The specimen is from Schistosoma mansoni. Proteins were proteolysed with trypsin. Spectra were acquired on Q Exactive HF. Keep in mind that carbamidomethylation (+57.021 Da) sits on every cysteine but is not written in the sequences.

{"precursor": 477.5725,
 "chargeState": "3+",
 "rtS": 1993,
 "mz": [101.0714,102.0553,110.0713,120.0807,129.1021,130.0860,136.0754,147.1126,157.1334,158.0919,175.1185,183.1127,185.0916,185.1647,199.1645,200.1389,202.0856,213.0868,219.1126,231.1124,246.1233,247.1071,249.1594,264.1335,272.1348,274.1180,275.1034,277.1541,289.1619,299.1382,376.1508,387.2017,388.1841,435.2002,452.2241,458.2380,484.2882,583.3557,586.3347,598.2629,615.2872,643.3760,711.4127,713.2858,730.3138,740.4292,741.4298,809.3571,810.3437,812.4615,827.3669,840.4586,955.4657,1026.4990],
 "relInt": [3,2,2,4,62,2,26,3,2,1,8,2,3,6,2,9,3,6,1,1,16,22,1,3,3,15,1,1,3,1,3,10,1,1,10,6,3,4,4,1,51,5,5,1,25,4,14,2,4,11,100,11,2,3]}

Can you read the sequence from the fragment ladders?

The precursor's neutral mass is 1429.696 Da, given m/z 477.5725 and charge 3+.

The y series goes from the C-terminus, and its starting value is water plus a proton (19.018):
y1 175.1185: +156.1007 = R
y2 289.1619: +114.0434 = N
y3 452.2241: +163.0622 = Y
y4 615.2872: +163.0631 = Y
y5 730.3138: +115.0266 = D
y6 827.3669: +97.0531 = P
y7 955.4657: +128.0988 = K
y8 1026.4990: +71.0333 = A
MH+ minus the last y ion: 404.20 = a gap of unknown composition

That gives <gap 404.20>AKPDYYNR; these steps do not settle the rest.

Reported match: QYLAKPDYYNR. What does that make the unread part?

QYL accounts for the 404.20 gap (calc. 404.206).
Peptide mass: 1429.699 Da (calculated).

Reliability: almost certain
Ion assignments:
  175.1185 y1+
  289.1619 y2+
  452.2241 y3+
  615.2872 y4+
  730.3138 y5+
  827.3669 y6+
  955.4657 y7+
  1026.4990 y8+
  158.0919 y1-NH3+
  272.1348 y2-NH3+
  435.2002 y3-NH3+
  598.2629 y4-NH3+
  713.2858 y5-NH3+
  809.3571 y6-H2O+
  810.3437 y6-NH3+
  274.1180 b2-H2O+
  275.1034 b2-NH3+
  387.2017 b3-H2O+
  388.1841 b3-NH3+
  458.2380 b4-H2O+
  586.3347 b5-H2O+
  101.0714 a1+
  264.1335 a2+
  185.0916 internal-PD-CO
  200.1389 internal-AK
  213.0868 internal-PD
  249.1594 internal-YL-CO
  277.1541 internal-YL
  376.1508 internal-PDY
  136.0754 Imm-Y